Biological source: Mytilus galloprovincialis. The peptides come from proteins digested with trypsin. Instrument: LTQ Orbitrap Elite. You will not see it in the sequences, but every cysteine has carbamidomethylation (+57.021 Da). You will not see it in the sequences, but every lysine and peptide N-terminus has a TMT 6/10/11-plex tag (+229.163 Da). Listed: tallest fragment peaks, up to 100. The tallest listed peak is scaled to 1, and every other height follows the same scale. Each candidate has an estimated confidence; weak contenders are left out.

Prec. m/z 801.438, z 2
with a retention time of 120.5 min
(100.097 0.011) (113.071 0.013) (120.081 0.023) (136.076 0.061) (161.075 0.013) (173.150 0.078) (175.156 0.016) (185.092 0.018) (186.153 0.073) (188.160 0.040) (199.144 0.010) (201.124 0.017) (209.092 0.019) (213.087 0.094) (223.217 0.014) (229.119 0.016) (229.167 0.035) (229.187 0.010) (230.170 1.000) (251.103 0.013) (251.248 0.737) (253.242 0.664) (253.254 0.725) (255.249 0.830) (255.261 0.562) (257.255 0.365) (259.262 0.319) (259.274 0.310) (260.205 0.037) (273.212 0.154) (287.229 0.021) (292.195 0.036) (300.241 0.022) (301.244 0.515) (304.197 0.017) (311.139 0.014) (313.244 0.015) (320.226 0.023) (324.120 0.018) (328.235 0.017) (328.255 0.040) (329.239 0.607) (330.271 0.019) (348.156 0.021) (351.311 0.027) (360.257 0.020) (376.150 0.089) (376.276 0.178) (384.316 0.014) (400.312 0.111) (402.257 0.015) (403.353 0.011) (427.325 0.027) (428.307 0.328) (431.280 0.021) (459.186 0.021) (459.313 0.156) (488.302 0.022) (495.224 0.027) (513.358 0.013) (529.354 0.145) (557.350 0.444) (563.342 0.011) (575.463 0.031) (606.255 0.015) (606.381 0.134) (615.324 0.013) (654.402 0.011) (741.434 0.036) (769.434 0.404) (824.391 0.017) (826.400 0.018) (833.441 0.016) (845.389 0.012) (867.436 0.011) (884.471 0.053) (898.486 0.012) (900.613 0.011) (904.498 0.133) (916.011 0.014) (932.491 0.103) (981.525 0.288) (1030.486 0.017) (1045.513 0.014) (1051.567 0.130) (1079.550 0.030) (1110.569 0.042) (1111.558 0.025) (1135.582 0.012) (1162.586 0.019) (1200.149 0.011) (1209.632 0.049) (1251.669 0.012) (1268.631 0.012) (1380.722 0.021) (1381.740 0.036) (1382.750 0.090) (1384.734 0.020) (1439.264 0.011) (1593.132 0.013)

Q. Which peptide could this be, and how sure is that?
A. VVEPDYFM[+15.9949]K
Posterior probability: 99%

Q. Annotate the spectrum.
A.
120.081: Imm-F
136.076: Imm-Y
230.170: tag ion
301.244: a_1
329.239: b_1
376.150: internal PDY
376.276: y_1
400.312: a_2
428.307: b_2
459.313: y_2-CH4SO
529.354: a_3
557.350: b_3
606.381: y_3-CH4SO
654.402: b_4
741.434: a_5
769.434: b_5
833.441: y_4
884.471: y_5-CH4SO
904.498: a_6
932.491: b_6
981.525: y_6-CH4SO
1045.513: y_6
1110.569: y_7-CH4SO
1209.632: y_8-CH4SO

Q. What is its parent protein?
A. VWFD domain-containing protein (MGAL_10B075027, A0A8B6DL53), residues 1245 to 1253.

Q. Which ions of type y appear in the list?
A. y1, y4 and y6.